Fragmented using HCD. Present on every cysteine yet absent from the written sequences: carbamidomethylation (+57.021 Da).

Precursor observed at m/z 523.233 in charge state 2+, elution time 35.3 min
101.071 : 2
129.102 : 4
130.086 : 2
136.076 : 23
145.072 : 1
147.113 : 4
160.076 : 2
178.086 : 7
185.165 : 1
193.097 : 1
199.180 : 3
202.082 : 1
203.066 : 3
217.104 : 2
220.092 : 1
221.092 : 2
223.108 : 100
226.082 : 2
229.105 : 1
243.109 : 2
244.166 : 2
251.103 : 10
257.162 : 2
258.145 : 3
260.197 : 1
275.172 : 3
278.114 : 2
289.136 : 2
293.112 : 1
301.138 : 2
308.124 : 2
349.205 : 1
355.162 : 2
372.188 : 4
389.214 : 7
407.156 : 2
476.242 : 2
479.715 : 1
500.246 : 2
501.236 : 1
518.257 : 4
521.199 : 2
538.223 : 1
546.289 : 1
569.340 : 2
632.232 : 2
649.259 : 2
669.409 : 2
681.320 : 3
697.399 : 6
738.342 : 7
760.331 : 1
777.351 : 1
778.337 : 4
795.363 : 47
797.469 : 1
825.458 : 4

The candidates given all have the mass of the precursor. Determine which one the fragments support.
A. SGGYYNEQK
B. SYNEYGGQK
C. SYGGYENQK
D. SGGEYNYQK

Candidate C, SYGGYENQK. Counting the matched b and y ions gives 6 for A, 7 for B, 10 for C and 4 for D.

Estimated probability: 99%
Peak assignments: imm Q at 101.071; y1-H2O at 129.102; y1-NH3 at 130.086; imm Y at 136.076; y1 at 147.113; int. YG-CO at 193.097; int. YG at 221.092; a2 at 223.108; int. NQ at 243.109; b2 at 251.103; y2-H2O at 257.162; y2-NH3 at 258.145; y2 at 275.172; int. YGG at 278.114; int. YE at 293.112; b3 at 308.124; y3-NH3 at 372.188; y3 at 389.214; int. YEN at 407.156; y8++ at 479.715; y4-H2O at 500.246; y4-NH3 at 501.236; y4 at 518.257; y5 at 681.320; y6 at 738.342; y7-H2O at 777.351; y7-NH3 at 778.337; y7 at 795.363